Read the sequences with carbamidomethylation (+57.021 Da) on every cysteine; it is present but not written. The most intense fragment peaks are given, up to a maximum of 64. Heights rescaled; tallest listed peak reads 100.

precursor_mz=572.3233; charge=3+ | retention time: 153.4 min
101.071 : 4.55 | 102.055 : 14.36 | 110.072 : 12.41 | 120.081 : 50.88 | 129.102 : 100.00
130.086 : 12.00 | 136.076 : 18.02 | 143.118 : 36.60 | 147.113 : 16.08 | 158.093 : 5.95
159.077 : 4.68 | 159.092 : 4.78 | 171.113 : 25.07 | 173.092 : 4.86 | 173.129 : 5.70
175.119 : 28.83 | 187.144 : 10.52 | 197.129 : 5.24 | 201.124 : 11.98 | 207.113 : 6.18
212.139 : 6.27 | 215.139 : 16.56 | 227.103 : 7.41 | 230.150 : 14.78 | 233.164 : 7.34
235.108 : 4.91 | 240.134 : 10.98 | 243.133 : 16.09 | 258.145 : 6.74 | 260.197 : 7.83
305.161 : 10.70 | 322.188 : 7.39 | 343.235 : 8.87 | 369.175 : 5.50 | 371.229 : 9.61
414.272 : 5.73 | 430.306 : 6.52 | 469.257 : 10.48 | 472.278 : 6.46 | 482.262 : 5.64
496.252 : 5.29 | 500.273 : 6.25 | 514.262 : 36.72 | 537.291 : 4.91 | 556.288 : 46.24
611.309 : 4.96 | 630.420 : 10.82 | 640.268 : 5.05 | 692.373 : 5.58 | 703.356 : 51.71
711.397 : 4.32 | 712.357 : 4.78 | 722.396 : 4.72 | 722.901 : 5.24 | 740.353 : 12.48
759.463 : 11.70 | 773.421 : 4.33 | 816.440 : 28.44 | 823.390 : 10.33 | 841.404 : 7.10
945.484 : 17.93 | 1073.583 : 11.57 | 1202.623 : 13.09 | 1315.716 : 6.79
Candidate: VATKIEKELFSFFR [high]
Modified residues: none
Monoisotopic mass: 1713.9454 Da
Cleavages seen: 11 of 13
Neutral mass: 1713.948 Da
Labelled peaks: 175.12: y1; 322.19: y2; 469.26: y3; 556.29: y4; 703.36: y5; 816.44: y6; 945.48: y7; 1073.58: y8; 537.29: y8^2; 1202.62: y9; 1315.72: y10; 171.11: b2; 158.09: y1-NH3; 305.16: y2-NH3; 143.12: a2; 173.09: AT internal; 207.11: FS-CO internal; 212.14: TK-H2O internal; 215.14: IE-CO internal; 230.15: TK internal; 235.11: FS internal; 240.13: EK-H2O internal; 243.13: IE internal; 258.15: EK internal; 343.24: TKI internal; 371.23: KIE internal; 414.27: ATKI internal; 472.28: TKIE internal; 500.27: IEKE internal; 102.06: imm(E); 120.08: imm(F)

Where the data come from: Derived from Homo sapiens. Conditions of this sample: material: peripheral blood mononuclear cells; treatment: untreated control; extract: nuclear proteins; method: Q Exactive LC-MS/MS. Protease for the digest: trypsin. Fragmented by HCD.